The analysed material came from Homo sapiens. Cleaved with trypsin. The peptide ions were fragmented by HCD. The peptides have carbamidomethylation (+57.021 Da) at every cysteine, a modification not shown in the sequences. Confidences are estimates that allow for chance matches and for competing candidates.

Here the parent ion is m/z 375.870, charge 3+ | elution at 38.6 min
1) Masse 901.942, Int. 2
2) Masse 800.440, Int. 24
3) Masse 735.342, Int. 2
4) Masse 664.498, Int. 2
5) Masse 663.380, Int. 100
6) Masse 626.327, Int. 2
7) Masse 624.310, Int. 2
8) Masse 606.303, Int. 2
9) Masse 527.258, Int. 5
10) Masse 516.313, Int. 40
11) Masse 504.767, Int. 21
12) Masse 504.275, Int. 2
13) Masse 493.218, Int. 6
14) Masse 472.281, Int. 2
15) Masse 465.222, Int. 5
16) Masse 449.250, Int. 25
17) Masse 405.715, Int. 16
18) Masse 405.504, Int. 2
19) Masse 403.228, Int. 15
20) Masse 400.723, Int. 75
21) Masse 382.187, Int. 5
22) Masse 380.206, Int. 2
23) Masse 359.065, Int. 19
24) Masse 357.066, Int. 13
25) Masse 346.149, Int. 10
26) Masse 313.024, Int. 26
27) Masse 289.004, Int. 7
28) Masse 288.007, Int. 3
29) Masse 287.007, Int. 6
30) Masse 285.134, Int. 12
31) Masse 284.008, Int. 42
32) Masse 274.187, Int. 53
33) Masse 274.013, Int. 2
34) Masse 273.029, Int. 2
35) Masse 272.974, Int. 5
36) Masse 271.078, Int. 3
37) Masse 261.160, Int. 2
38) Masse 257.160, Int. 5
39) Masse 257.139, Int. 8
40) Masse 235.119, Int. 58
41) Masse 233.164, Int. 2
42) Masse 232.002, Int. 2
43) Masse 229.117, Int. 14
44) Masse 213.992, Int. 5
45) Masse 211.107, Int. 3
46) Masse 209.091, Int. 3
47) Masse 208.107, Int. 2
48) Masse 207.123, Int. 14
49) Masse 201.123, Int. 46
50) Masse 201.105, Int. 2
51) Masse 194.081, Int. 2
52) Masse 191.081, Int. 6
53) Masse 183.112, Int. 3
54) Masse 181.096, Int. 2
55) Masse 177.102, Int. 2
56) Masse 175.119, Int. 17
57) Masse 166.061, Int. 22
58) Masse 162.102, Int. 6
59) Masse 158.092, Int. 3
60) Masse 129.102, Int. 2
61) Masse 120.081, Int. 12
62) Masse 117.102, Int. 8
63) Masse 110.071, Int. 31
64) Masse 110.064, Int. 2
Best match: VQ[Deamidated]PHFIEVR
Probability correct: 98%
Other contenders: none
Explained intensity: 70%
Cleavages seen: 7 of 8
Protein's organism: Homo sapiens
Order not fixed by the main ion series: V1-Q2
Fragment annotation:
110.07 immonium H
120.08 immonium F
158.09 y1-NH3
175.12 y1
201.12 a2
207.12 internal PH-CO
211.11 b2-H2O
229.12 b2
233.16 internal FI-CO
235.12 internal PH
257.14 internal HF-CO
257.16 y2-NH3
261.16 internal FI
274.19 y2
285.13 internal HF
382.19 internal PHF
400.72 y6++
403.23 y3
449.25 y7++
504.77 y8-H2O++
516.31 y4
527.26 internal HFIE
624.31 internal PHFIE
663.38 y5
800.44 y6